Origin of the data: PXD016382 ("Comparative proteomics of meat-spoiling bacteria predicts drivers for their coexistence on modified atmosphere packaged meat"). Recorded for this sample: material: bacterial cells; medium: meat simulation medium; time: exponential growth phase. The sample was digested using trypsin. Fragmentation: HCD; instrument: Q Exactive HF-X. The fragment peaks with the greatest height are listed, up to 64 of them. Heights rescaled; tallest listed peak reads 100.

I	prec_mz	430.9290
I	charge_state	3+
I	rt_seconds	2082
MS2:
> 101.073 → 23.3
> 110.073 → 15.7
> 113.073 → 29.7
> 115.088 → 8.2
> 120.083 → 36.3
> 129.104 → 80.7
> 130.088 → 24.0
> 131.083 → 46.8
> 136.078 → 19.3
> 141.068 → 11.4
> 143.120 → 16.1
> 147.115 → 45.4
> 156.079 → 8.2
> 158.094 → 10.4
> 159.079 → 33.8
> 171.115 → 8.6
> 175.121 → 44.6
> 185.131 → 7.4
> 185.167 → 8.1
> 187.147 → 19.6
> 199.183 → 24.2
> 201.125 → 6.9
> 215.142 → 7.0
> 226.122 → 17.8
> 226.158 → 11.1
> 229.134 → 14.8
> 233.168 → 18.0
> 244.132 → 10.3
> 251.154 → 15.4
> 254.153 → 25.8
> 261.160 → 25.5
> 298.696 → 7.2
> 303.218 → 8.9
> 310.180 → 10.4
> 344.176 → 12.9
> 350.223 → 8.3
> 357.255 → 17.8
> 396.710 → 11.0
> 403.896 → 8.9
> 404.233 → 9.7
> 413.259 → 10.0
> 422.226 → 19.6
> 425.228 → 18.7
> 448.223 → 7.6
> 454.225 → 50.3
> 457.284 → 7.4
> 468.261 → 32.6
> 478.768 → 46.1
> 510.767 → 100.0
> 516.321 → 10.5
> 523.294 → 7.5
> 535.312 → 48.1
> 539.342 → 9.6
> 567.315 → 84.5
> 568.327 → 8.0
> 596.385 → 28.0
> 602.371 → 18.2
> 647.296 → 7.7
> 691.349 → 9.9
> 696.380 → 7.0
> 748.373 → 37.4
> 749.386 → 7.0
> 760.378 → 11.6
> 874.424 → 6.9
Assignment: DRPVVQPAAPIK (90%)
Chemical formula: C58H99N17O16
Monoisotopic mass: 1289.7456 Da
Bond coverage: 4 of 11
Assignments: 101.073 -> Imm-Q | 129.104 -> y1-H2O | 130.088 -> y1-NH3 | 147.115 -> y1 | 226.122 -> b4-NH3++ | 298.696 -> y6++ | 357.255 -> y3 | 468.261 -> b4 | 596.385 -> y6